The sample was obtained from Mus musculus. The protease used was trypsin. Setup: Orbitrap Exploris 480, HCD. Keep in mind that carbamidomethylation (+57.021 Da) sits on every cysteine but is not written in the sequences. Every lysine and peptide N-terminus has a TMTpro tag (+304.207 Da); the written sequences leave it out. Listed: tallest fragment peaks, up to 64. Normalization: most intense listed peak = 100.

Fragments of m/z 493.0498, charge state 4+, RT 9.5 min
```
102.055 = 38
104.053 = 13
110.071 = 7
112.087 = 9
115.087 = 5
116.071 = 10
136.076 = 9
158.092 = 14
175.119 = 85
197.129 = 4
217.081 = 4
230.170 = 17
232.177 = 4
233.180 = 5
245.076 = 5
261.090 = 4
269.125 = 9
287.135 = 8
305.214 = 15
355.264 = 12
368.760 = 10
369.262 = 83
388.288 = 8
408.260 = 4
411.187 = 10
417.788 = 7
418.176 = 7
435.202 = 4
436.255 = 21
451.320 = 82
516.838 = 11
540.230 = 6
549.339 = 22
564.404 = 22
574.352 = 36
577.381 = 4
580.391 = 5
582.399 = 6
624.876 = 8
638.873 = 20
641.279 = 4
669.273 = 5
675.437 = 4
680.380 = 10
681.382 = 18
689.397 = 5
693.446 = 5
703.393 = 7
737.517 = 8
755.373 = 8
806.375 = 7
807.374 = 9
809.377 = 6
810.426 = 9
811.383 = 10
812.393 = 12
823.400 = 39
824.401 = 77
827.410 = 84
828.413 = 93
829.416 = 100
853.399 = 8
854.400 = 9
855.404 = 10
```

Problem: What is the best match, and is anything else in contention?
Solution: KPPTDEELK (confidence 99%)

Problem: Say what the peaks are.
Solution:
102.055 immonium E
305.214 tag ion
369.262 b1²⁺
411.187 internal PPTD
417.788 b2²⁺
451.320 y1
516.838 b4²⁺
540.230 internal PPTDE
564.404 y2
574.352 b5²⁺
638.873 b6²⁺
669.273 internal PPTDEE
675.437 y3-H2O
693.446 y3
703.393 b7²⁺
737.517 b1